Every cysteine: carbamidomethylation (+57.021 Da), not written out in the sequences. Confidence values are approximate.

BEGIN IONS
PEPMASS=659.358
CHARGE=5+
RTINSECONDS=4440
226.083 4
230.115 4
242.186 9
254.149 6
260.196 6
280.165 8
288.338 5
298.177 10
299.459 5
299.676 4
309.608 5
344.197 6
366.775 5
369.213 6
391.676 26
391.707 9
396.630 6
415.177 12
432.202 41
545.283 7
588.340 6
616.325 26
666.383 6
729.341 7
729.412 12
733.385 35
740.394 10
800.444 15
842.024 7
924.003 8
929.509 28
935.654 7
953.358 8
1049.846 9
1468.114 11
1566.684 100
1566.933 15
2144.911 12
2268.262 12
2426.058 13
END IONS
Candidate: LKGFASEPVFPSLAALINRHTQDALALPCR
Confidence: 90%
Formula: C148H238N42O41S
Matched intensity: 41%
Backbone bonds with an ion: 8 of 29
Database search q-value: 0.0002
Measured neutral mass: 3291.754 Da
Stretches of unproven order: L1-K2, G3-E7, P8-V9, F10-D23, P28-R30
Fragment ions:
* 242.186 = b(2)
* 280.165 = int PSL-H2O
* 298.177 = int PSL
* 344.197 = int PVF
* 369.213 = int PSLA
* 415.177 = y(3)-NH3
* 432.202 = y(3)
* 545.283 = y(4)
* 616.325 = y(5)
* 729.412 = y(6)
* 733.385 = b(7)
* 800.444 = y(7)
* 929.509 = b(9)

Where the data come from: Sample from Schistosoma mansoni. The sample: material: esophageal fragment; time: adult, 45 days after mouse infection. Digestion: trypsin.